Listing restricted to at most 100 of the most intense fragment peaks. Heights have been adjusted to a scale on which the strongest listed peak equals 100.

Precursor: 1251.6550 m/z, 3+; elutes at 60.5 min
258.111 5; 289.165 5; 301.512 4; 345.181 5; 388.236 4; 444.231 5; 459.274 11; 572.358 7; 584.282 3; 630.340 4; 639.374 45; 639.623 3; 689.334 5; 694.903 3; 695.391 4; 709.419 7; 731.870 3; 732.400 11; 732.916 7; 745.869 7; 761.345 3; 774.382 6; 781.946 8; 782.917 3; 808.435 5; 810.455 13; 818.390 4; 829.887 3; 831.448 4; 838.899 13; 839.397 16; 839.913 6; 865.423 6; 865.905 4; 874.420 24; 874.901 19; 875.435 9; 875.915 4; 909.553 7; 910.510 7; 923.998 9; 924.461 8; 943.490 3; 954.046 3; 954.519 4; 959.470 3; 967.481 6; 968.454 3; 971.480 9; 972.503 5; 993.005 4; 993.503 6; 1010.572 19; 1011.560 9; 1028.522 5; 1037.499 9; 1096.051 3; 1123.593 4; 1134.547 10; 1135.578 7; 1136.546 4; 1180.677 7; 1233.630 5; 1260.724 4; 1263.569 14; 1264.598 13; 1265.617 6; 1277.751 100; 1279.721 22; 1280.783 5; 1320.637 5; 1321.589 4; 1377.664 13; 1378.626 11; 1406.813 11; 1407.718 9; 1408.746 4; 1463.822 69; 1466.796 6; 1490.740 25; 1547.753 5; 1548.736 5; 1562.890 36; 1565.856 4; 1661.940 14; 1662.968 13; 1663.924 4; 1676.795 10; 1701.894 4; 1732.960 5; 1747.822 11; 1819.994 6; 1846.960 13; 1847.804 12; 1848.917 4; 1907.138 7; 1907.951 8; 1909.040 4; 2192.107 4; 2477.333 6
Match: ILTVEDHYYEGGIGEAVSSAVVGEPGITVTHLAVNR (confident)
Modified residues: none
Formula: C166H262N44O55
Precursor error: +10.0 ppm
Share of listed intensity explained: 65%
Cleavages seen: 26 of 35
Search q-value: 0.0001
Protein: Transketolase (TKT, P29401)
Position in protein: 556-591
Organism: Homo sapiens
Precursor neutral mass: 3751.943 Da
Fragment annotation: internal GEA at 258.111, y2 at 289.165, internal AVSS at 345.181, y3 at 388.236, y4 at 459.274, y5 at 572.358, y12++ at 639.374, b12++ at 689.334, y13-H2O++ at 694.903, y13-NH3++ at 695.391, y6 at 709.419, y14++ at 732.400, b13++ at 745.869, b14++ at 774.382, y15++ at 781.946, b7 at 808.435, y7 at 810.455, b15-H2O++ at 829.887, b15++ at 838.899, b15++ iso1 at 839.397, b16-H2O++ at 865.423, b16++ at 874.420, y18++ at 910.510, y19++ at 954.046, b18++ at 967.481, b8 at 971.480, y9 at 1010.572, b20-H2O++ at 1037.499, b21++ at 1096.051, y23-NH3++ at 1123.593, b9 at 1134.547, b22-H2O++ at 1136.546, y11 at 1180.677, y12-NH3 at 1260.724, b10 at 1263.569, y12 at 1277.751, b11 at 1320.637, b12 at 1377.664, y13 at 1406.813, y14 at 1463.822, b13 at 1490.740, b14 at 1547.753, y15 at 1562.890, y16 at 1661.940, b15 at 1676.795, y17 at 1732.960, b16 at 1747.822, y18 at 1819.994

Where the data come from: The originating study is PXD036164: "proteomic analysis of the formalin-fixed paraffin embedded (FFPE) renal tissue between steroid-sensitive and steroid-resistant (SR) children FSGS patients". The specimen is from Homo sapiens. Recorded for this sample: material: kidney biopsy, formalin-fixed paraffin-embedded; clinical group: focal segmental glomerulosclerosis (children). The protein sample was treated with trypsin for digestion. Mass spectrometer: Q Exactive HF. Fragmentation method: HCD.